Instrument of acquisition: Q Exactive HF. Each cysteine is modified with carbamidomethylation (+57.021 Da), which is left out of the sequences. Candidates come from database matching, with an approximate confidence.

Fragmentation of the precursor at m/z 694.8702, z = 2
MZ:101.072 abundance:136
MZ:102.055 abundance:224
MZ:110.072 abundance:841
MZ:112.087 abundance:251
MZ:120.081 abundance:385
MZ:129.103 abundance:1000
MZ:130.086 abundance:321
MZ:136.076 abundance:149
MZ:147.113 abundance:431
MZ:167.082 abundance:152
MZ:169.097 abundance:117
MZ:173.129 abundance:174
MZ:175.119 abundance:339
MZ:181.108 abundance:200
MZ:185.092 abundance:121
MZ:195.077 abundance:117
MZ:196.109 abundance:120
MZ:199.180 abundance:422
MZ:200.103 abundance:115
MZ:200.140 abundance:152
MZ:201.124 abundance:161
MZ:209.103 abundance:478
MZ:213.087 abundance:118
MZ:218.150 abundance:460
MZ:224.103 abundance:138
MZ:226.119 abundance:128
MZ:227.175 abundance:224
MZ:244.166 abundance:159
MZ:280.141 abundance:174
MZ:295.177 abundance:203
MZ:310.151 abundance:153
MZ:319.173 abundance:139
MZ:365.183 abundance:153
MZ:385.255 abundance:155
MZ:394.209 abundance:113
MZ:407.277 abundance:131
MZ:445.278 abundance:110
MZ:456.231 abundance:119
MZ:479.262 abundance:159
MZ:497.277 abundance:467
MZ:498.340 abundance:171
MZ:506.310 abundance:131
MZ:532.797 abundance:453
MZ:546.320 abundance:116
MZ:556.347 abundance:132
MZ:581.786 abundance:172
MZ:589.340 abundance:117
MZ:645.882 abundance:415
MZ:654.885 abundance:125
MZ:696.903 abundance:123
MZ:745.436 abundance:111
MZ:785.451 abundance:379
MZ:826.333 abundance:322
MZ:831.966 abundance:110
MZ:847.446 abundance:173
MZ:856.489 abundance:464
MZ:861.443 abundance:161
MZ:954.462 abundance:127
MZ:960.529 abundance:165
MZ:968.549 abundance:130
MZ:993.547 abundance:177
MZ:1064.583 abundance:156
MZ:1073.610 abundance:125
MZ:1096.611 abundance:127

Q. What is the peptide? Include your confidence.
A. LIAHAGS[+79.9663]LTNLAK
Confidence: high
Also possible: LIAHAGSLT[+79.9663]NLAK, very low
Same sequence; the site is what is uncertain.

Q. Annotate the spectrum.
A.
* 110.072 = H immonium
* 129.103 = y1-H2O
* 130.086 = y1-NH3
* 147.113 = y1
* 181.108 = int(AH-CO)
* 199.180 = a2
* 200.140 = y2-H2O
* 201.124 = y2-NH3
* 209.103 = int(AH)
* 218.150 = y2
* 227.175 = b2
* 280.141 = int(AHA)
* 445.278 = y4
* 497.277 = y10-H3PO4^2
* 506.310 = b5
* 532.797 = y11-H3PO4^2
* 546.320 = y5
* 581.786 = y11^2
* 589.340 = y12-H3PO4^2
* 645.882 = precursor-H3PO4^2
* 745.436 = b8-H3PO4
* 785.451 = y8-H3PO4
* 856.489 = y9-H3PO4
* 954.462 = y9
* 960.529 = b10-H3PO4
* 993.547 = y10-H3PO4
* 1064.583 = y11-H3PO4
* 1073.610 = b11-H3PO4

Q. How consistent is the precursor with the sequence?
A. Compared with the calculated m/z (694.8685), the error amounts to +2.4 ppm.

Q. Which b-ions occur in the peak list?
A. b2 and b5.